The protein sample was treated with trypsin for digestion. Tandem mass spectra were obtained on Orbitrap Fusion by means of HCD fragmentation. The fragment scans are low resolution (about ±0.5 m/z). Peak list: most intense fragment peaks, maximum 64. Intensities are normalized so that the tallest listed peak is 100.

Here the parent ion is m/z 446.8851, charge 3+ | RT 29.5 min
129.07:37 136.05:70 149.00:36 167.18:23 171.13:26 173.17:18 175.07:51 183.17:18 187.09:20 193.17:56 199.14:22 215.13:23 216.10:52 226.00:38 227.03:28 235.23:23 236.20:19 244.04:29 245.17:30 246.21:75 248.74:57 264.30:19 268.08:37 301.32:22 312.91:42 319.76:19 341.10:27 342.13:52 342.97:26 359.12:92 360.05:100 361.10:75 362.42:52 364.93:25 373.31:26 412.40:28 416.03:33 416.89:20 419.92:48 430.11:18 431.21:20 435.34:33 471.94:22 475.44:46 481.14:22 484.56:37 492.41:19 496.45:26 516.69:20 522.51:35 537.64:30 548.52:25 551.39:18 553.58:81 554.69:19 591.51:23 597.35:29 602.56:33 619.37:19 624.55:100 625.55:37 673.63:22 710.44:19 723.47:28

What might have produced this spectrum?
NEGAEDVAGHLAR
Assignment confidence: confident, 99%

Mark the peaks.
y1 (175.07), y2 (246.21), y3 (359.12), y4 (496.45), y5 (553.58), y6 (624.55), y6++ (312.91), y7 (723.47), y7++ (362.42), y8++ (419.92), y9++ (484.56), y11++ (548.52), b2 (244.04), b3 (301.32), a2 (216.10), y5 isotope (554.69), y6 isotope (625.55)

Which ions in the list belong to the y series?
y1, y2, y3, y4, y5, y6, y7, y8, y9 and y11.

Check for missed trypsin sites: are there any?
The peptide contains none.

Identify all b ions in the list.
b2 and b3.

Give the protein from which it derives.
UspA domain-containing protein (TK0001_4715, A0A2N9AVN2), residues 192 to 204 (other genes whose proteins hold it: 1).